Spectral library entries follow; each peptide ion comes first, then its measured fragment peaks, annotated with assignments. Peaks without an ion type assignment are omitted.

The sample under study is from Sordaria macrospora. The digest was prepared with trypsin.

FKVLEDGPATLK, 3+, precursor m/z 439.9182
102.06	19	immonium E
120.08	76	immonium F
127.09	9	GP-CO internal
129.10	72	y1-H2O
130.09	20	y1-NH3
141.10	5	PA-CO internal
147.11	39	y1
155.08	8	GP internal
169.10	6	PA internal
185.16	16	VL-CO internal
187.14	8	TL-CO internal
213.16	11	VL internal
215.14	5	TL internal
242.19	4	y2-H2O
243.13	4	LE internal
252.13	8	PAT-H2O internal
256.17	10	y5-H2O++
260.20	22	y2
270.14	13	PAT internal
276.17	20	b2
293.68	5	y6++
341.25	5	KVL internal
357.23	7	b3-H2O
361.24	33	y3
375.24	16	b3
383.23	6	PATL internal
414.27	13	y4-H2O
432.28	48	y4
470.30	5	KVLE internal
488.32	15	b4
529.34	100	y5
586.36	39	y6
617.37	7	b5
683.38	7	y7-H2O
701.38	26	y7
812.42	11	y8-H2O
830.43	8	y8
943.50	6	y9
Assignment confidence: near certain

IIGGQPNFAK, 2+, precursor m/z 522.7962
86.10	100	immonium L/I
101.07	2	immonium Q
129.10	2	y1-H2O
147.11	3	y1
171.11	2	IG internal
199.18	75	a2
212.10	4	PN internal
218.15	1	y2
227.18	15	b2
243.11	3	GGQ internal
284.20	2	b3
356.19	1	IGGQ internal
359.17	7	PNF internal
365.22	5	y3
430.21	4	PNFA internal
479.26	1	y4
559.28	3	y5-NH3
576.32	41	y5
687.34	2	y6-NH3
761.39	4	y7
801.39	3	y8-NH3
818.42	79	y8
931.50	7	y9
Assignment confidence: near certain